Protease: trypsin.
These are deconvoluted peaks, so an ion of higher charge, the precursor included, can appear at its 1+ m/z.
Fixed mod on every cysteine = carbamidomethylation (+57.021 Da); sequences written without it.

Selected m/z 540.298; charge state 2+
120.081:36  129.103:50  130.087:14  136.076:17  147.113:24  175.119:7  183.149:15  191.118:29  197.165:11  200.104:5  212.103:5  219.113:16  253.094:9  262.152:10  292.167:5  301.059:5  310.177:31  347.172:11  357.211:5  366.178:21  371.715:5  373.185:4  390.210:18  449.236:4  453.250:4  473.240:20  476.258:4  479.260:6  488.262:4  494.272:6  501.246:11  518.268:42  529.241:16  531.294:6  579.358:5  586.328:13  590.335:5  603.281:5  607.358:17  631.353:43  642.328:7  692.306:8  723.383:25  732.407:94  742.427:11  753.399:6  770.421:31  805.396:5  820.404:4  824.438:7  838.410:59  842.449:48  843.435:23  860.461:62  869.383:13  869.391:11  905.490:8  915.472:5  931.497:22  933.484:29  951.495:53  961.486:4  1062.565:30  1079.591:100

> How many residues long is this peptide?
8 residues in total.

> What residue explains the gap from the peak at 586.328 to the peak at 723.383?
The match is histidine (H): gap 137.055, residue mass 137.059.

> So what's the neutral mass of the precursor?
1078.581 Da, where the mass equals 2 times (m/z − 1.00728).

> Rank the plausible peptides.
* KIDHLYYK [0.99]

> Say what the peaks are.
129.10: y1-H2O+
130.09: y1-NH3+
136.08: Imm-Y
147.11: y1+
292.17: y2-H2O+
310.18: y2+
357.21: b3+
366.18: internal IDH
473.24: y3+
479.26: internal IDHL
494.27: b4+
529.24: internal DHLY
531.29: parent-H2O++
579.36: a5+
586.33: y4+
590.34: b5-NH3+
607.36: b5+
723.38: y5+
742.43: a6+
753.40: b6-NH3+
770.42: b6+
820.40: y6-H2O+
838.41: y6+
905.49: a7+
915.47: b7-H2O+
933.48: b7+
951.50: y7+
1079.59: parent+

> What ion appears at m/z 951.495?
m/z: 951.495 | Ion: y7+ | Description: the last 7 residues (IDHLYYK), charge 1+

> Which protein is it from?
Eukaryotic translation initiation factor 3 subunit C (LOC118274724, A0A2H1V5U3, Spodoptera frugiperda), residues 484 to 491 (not unique: other genes encoding it, 1).

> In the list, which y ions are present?
y1, y2, y3, y4, y5, y6 and y7.